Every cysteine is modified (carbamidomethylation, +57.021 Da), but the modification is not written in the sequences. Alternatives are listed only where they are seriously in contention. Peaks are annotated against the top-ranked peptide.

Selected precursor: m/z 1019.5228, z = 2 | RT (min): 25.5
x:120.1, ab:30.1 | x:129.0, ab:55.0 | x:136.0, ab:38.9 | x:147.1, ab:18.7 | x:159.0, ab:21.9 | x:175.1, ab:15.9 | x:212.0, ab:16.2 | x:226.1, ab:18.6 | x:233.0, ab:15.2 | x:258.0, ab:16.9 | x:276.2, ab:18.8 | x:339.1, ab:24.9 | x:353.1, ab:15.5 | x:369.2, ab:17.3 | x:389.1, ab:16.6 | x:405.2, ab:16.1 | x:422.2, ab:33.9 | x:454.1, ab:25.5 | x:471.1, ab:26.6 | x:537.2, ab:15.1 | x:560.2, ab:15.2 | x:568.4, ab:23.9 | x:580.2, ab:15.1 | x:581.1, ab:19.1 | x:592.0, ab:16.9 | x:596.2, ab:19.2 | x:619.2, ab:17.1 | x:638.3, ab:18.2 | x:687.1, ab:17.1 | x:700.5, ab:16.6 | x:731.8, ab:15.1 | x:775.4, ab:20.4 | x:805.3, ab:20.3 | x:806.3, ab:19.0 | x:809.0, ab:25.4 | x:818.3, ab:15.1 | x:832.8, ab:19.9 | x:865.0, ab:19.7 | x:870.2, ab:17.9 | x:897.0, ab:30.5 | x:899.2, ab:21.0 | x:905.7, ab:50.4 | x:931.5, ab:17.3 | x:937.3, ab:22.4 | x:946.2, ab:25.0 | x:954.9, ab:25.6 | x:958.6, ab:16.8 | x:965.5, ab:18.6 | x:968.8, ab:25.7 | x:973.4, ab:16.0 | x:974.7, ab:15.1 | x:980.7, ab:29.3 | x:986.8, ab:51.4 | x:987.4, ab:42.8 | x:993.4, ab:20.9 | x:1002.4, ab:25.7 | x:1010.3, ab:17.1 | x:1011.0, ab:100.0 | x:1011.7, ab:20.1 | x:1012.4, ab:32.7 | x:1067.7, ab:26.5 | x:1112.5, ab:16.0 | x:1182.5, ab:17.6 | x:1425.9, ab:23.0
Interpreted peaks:
ion	m/z
y1 +K	147.1
y3 +FQ	422.2
y4 +D	537.2
y5 +T	638.3
y8 +NLF	1012.4
y10 +AV	1182.5
y10^2+	592.0
y15^2+	905.7
b4	471.1
b14^2+	809.0
y1-H2O	129.0
y2-NH3	258.0
y3-NH3	405.2
b3-H2O	339.1
b4-NH3	454.1
a5	580.2
p-H2O^2+	1010.3
imm(F)	120.1
Suggested sequence: LDKNHTFAVNLFTDFQK [firm]
Molecular formula: C94H140N24O27
Calculated mass: 2037.0320 Da
Bonds covered: 8 of 16
Protein: Eukaryotic translation initiation factor 3 subunit B (eIF3b, Q0E940)
Position in protein: 128-144
Species: Drosophila melanogaster
Observed mass: 2037.031 Da
Residues the ladder does not order: L1-D2, K3-N4, H5-F7, A8-V9, N10-F12, F15-Q16

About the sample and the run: Organisms in this study: Drosophila melanogaster and Homo sapiens. The sample: strain: S2. Protease for the digest: trypsin. What were the spectra measured on? Orbitrap Fusion. Fragment m/z values are accurate only to about 0.5.